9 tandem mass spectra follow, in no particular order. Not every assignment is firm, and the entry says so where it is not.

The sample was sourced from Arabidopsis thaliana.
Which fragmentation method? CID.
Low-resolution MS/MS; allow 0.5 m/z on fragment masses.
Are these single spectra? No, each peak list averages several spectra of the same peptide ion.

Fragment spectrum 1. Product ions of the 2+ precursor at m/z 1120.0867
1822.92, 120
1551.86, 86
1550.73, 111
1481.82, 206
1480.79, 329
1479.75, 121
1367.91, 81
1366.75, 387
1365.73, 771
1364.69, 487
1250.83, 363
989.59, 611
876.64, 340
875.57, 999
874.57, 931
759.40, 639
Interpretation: [+304.2054]-LASLADLYVN[+0.9840]DAFGTAHR
Estimated probability: 0.90
Stretches of unproven order: L1-L4, L7-V9, F13-R18
Explained peaks: y7 (759.40), y8 (874.57), y9 (989.59), y12 (1364.69), y13 (1479.75), y14 (1550.73), b6 (875.57), b9 (1250.83), b10 (1365.73), b11 (1480.79), b12 (1551.86), b6 isotope (876.64), b10 isotope (1366.75), b11 isotope (1481.82)

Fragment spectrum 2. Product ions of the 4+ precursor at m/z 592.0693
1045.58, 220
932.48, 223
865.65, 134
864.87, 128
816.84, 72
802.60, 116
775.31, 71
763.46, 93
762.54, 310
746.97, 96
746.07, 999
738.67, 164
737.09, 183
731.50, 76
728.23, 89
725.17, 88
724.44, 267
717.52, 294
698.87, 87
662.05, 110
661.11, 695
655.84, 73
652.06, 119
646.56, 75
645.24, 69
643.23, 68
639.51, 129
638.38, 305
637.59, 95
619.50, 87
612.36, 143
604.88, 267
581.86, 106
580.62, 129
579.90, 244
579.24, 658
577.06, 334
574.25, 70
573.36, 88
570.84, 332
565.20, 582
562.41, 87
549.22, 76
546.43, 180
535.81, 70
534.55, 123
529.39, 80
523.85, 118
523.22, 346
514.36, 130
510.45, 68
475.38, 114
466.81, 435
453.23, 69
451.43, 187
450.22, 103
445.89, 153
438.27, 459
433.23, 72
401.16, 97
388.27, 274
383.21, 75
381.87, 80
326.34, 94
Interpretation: [+304.2054]-QISELGIYPAVDPLDSTSR
Estimated probability: 0.99
Stretches of unproven order: S3-E4, P9-V11, P13-L14, S16-R19
Explained peaks: y4 (450.22), y5 (565.20), y7 (775.31), y7^2+ (388.27), y8^2+ (445.89), y11^2+ (579.24), y12^2+ (661.11), y13^2+ (717.52), y14^2+ (746.07), y15^2+ (802.60), b1 (433.23), b2 (546.43), b4 (762.54), b5^2+ (438.27), b6 (932.48), b6^2+ (466.81), b7 (1045.58), b11^2+ (738.67), b2-NH3 (529.39), b4 isotope (763.46)

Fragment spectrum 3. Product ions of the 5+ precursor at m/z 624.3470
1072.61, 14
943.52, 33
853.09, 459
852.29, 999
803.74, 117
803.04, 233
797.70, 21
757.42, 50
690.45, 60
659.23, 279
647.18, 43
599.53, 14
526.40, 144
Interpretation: [+304.2054]-FLFC[+57.0215]AEAIYK[+304.2054]SQAETGEIK[+304.2054]
Estimated probability: 0.90
Stretches of unproven order: F1-F3, C4-A5, I8-Q12, A13-K19
Explained peaks: y7^2+ (526.40), y12^3+ (659.23), y16^3+ (803.04), b5 (943.52), b6 (1072.61)

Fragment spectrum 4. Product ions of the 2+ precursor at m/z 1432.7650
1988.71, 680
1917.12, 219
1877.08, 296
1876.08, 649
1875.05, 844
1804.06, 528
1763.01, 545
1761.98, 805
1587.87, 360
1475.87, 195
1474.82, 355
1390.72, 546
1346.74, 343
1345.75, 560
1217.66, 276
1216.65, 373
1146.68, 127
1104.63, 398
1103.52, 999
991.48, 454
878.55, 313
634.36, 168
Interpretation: [+304.2054]-IESIDSLTNLEEIILASDGAMVAR
Estimated probability: 0.90
Stretches of unproven order: I1-S3, I4-N9, L15-R24
Explained peaks: y11 (1103.52), y12 (1216.65), y13 (1345.75), y14 (1474.82), y15 (1587.87), b3 (634.36), b10 (1390.72), b13 (1761.98), b14 (1875.05), b8-NH3 (1146.68), y11 isotope (1104.63), y12 isotope (1217.66), y13 isotope (1346.74), y14 isotope (1475.87), b13 isotope (1763.01), b14 isotope (1876.08)

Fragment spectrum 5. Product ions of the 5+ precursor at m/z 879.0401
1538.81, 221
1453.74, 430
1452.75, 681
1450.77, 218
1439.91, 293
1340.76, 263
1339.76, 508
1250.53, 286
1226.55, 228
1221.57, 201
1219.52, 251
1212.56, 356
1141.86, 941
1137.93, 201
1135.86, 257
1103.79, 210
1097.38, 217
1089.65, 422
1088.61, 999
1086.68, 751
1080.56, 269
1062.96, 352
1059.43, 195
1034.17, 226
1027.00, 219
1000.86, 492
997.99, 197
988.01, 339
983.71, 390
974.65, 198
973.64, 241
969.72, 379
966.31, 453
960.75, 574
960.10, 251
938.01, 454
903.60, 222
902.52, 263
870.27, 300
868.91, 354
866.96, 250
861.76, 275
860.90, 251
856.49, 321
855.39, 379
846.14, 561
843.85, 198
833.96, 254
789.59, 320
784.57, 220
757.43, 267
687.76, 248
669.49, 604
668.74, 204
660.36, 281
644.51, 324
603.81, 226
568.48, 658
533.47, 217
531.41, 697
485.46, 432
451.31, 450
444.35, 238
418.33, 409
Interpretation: [+304.2054]-SC[+57.0215]VVDGNVASVMC[+57.0215]SYNQVNGK[+304.2054]PTC[+57.0215]ADPDLLSGVIR
Estimated probability: 0.90
Stretches of unproven order: S1-A9, S10-V11, M12-Q17, N19-G20, P22-T23, C24-D26, P27-D28, G32-R35
Explained peaks: y4 (444.35), y5 (531.41), y6 (644.51), y7 (757.43), y9 (969.72), y9^2+ (485.46), y15^2+ (973.64), y17^2+ (1059.43), y24^3+ (1000.86), y26^3+ (1062.96), b17^2+ (1088.61), b18^2+ (1137.93), b21^2+ (1439.91), b23^2+ (1538.81)

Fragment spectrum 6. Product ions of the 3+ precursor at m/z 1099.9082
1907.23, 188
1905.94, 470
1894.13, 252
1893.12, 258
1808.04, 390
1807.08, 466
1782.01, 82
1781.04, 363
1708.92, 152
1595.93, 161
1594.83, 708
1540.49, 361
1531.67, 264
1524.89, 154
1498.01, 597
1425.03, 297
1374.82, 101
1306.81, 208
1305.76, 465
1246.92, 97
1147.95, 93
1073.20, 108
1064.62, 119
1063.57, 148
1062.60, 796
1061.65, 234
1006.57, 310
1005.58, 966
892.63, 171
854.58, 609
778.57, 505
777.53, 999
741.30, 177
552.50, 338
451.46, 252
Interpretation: [+304.2054]-NMITGAAQM[+15.9949]DGAILVVSGADGPMPQTK[+304.2054]
Estimated probability: 0.65
Could also be: [+304.2054]-NM[+15.9949]ITGAAQMDGAILVVSGADGPMPQTK[+304.2054] [0.25]
Explained peaks under the best match: y1 (451.46), y2 (552.50), y4 (777.53), y6 (1005.58), y7 (1062.60), y10 (1305.76), b6 (892.63), b13 (1594.83), b14^2+ (854.58), b15 (1807.08), b16 (1905.94), y25^2+ or y11-H2O (1374.82), y4 isotope (778.57), y6 isotope (1006.57), y7 isotope (1063.57), y10 isotope (1306.81), b13 isotope (1595.93), b15 isotope (1808.04)

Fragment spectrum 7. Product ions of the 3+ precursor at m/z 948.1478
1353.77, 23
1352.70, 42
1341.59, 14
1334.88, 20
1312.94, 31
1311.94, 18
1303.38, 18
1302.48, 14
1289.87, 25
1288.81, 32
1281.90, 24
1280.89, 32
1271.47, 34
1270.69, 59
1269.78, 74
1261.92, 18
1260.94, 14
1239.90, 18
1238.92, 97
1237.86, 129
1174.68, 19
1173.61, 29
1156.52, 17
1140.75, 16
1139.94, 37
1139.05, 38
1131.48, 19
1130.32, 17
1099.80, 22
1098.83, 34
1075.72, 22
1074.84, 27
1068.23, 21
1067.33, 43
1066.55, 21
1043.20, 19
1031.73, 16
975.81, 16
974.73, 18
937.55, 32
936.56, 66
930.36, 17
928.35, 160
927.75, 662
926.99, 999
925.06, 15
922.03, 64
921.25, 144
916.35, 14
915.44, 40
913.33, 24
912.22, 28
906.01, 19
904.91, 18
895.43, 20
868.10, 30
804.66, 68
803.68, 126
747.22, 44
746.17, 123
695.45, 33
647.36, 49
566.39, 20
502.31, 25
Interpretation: [+304.2054]-GGLYFTK[+304.2054]DDENVNSQPFM[+15.9949]R
Estimated probability: 0.90
Stretches of unproven order: G1-Y4, F5-D8, N11-V12, N13-Q15, P16-M18
Explained peaks: y4 (566.39), y7 (895.43), y10 (1237.86), y11 (1352.70), y15^2+ (1074.84), b4 (695.45), b8^2+ (746.17), b9^2+ (803.68), b10^2+ (868.10), b18^2+ (1334.88), y10 isotope (1238.92), y11 isotope (1353.77)

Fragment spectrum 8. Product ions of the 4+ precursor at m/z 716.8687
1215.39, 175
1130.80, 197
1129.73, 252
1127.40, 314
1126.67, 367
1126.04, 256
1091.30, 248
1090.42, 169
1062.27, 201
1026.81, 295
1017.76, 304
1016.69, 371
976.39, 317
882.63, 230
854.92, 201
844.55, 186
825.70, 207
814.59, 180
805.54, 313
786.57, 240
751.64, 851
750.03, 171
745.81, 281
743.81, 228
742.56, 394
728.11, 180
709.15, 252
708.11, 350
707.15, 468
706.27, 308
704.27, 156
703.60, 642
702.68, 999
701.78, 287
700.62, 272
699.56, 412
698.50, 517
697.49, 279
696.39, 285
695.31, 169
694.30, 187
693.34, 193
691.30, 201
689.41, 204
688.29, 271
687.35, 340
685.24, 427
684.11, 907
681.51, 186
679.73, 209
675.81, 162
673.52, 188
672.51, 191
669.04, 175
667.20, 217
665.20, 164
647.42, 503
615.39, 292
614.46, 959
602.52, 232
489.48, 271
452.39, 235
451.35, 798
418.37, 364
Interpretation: [+304.2054]-AMPN[+0.9840]TLMFRPADGNETAGAYK[+304.2054]
Estimated probability: 0.65
Could also be: [+304.2054]-AMPNTLMFRPADGN[+0.9840]ETAGAYK[+304.2054] [0.35]
Explained peaks under the best match: y1 (451.35), y2 (614.46), y4 (742.56), b13^2+ (854.92), b15^2+ (976.39), b16^2+ (1026.81), b17^2+ (1062.27), b18^2+ (1090.42), b19^2+ (1126.04), y1 isotope (452.39), y2 isotope (615.39)

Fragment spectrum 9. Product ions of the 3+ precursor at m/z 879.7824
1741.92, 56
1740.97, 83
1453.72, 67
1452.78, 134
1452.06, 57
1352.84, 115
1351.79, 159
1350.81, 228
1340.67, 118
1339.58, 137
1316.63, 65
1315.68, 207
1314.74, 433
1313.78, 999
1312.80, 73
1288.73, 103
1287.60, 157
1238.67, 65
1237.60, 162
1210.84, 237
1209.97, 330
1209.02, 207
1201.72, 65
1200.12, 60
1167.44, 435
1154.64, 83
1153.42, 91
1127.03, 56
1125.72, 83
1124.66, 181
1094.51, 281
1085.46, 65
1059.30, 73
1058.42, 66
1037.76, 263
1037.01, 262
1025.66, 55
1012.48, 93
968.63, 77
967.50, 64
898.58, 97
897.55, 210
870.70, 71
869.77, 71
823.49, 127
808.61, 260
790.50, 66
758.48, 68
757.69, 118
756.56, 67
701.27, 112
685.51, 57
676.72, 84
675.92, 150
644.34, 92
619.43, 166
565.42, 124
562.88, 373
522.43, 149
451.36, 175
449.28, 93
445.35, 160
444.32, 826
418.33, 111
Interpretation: [+304.2054]-SGSLFDNVLIC[+57.0215]DDPDYAK[+304.2054]
Estimated probability: 0.90
Stretches of unproven order: S1-G2, S3-N7, C11-D12, P14-D15
Explained peaks: y1 (451.36), y2 (522.43), y3 (685.51), y5 (897.55), y6 (1012.48), y8 (1287.60), y8^2+ (644.34), y9^2+ (701.27), y10^2+ (757.69), b2 (449.28), b7 (1025.66), b8 (1124.66), b8^2+ (562.88), b9 (1237.60), b9^2+ (619.43), b10 (1350.81), b10^2+ (675.92), b13 (1740.97), b16^2+ (1058.42), b17^2+ (1094.51), y5 isotope (898.58), b8 isotope (1125.72), b9 isotope (1238.67), y8 isotope (1288.73), b10 isotope (1351.79), b13 isotope (1741.92)